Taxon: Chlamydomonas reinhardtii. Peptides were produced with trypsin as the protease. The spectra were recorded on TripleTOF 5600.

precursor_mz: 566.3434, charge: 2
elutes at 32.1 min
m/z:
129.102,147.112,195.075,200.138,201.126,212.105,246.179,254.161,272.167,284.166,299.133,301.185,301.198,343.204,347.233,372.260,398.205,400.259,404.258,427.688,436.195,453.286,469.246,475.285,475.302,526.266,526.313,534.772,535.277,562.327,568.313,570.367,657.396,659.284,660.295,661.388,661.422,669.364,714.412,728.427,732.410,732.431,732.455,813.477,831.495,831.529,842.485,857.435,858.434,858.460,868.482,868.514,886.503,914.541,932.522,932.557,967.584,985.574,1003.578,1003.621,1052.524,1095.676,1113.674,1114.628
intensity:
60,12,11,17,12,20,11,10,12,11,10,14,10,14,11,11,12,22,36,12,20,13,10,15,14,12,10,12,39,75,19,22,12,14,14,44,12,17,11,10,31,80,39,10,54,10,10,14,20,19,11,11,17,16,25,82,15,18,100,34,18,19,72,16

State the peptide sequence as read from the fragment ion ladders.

For the precursor at m/z 566.3434 in charge state 2+, the neutral mass is 1130.672 Da.

y series read C-terminus first; origin at water plus a proton (19.018):
y1 147.112: +128.094 = K
y2 246.179: +99.067 = V
y3 347.233: +101.054 = T
y4 404.258: +57.025 = G
y5 475.285: +71.027 = A
y6 562.327: +87.042 = S
y7 661.388: +99.061 = V
y8 732.431: +71.043 = A
y9 831.495: +99.064 = V
y10 932.557: +101.062 = T
y11 1003.578: +71.021 = A
Delta mass, final y ion to intact peptide (MH+): 128.10 = K

b series, N-terminal residue first, counted from a proton (1.007):
b2 200.138: +199.131 = a gap, perhaps A + K
b3 301.185: +101.047 = T
b4 400.259: +99.074 = V
b6 570.367: +170.108 = a gap, perhaps A + V, or G + L/I
b7 657.396: +87.029 = S
b8 728.427: +71.031 = A
b10 886.503: +158.076 = a gap, perhaps A + S, or G + T
b11 985.574: +99.071 = V
Step from the final b ion to the whole peptide (MH+ - H2O): 128.09 = K

KATVAVSAGTVK is the matched peptide, and its calculated mass is 1130.666 Da.

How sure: almost certain, 99%
What each peak is: 129.102 y1-H2O+; 147.112 y1+; 200.138 b2+; 201.126 int. TV; 246.179 y2+; 284.166 b3-NH3+; 301.185 b3+; 347.233 y3+; 372.260 a4+; 400.259 b4+; 404.258 y4+; 453.286 b5-H2O+; 475.285 y5+; 562.327 y6+; 570.367 b6+; 657.396 b7+; 661.388 y7+; 714.412 y8-H2O+; 728.427 b8+; 732.431 y8+; 813.477 y9-H2O+; 831.495 y9+; 868.482 b10-H2O+; 886.503 b10+; 914.541 y10-H2O+; 932.557 y10+; 985.574 b11+; 1003.578 y11+